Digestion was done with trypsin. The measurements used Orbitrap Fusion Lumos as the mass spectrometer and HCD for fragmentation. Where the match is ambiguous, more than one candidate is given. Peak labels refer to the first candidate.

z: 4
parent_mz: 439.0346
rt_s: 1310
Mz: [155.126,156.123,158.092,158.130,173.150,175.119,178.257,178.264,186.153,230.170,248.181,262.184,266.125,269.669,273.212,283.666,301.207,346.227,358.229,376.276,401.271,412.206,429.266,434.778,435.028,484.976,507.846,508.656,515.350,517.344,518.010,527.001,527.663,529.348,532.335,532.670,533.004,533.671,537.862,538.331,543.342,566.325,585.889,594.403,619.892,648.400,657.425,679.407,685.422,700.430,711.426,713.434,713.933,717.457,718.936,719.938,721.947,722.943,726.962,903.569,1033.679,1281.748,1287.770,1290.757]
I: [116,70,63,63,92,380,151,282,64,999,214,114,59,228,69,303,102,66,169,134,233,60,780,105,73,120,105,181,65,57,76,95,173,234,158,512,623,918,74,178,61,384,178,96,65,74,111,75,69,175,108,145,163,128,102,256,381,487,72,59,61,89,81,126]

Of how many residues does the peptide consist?
Peptide length = 11 residues.

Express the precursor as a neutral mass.
Mass (neutral) 1752.109 Da, computed as (m/z − 1.00728) × 4.

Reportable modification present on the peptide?
Yes. Modification entry: a TMT 6/10/11-plex tag on the N-terminus, a TMT 6/10/11-plex tag on K6 and a TMT 6/10/11-plex tag on K10.

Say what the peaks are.
175.12 = y1 +R, 717.46 = y5, 537.86 = y6²⁺ +K[+229.1629], 594.40 = y7²⁺ +L, 726.96 = y10²⁺ +GAH, 484.98 = y10³⁺, 301.21 = b1 +[+229.1629]-A, 358.23 = b2 +G, 429.27 = b3 +A, 566.33 = b4 +H, 283.67 = b4²⁺, 679.41 = b5 +L, 346.23 = b6³⁺ +K[+229.1629], 158.09 = y1-NH3, 515.35 = y2-NH3, 700.43 = y5-NH3, 529.35 = y6-NH3²⁺, 585.89 = y7-NH3²⁺, 273.21 = a1, 401.27 = a3, 538.33 = a4, 434.78 = precursor-NH3⁴⁺, 266.13 = int. GAH, 543.34 = int. K[+229.1629]GGA, 230.17 = whole tag, 435.03 = precursor-NH3⁴⁺ M+1

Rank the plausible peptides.
[+229.1629]-AGAHLK[+229.1629]GGAK[+229.1629]R
ID confidence: 0.99

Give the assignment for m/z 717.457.
The m/z 717.457 peak is y5, meaning the last 5 residues (GGAKR), charge 1+.

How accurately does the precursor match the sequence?
Compared with the calculated m/z (439.0346), the error amounts to +0.1 ppm.

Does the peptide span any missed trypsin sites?
2 missed: after K6 and K10.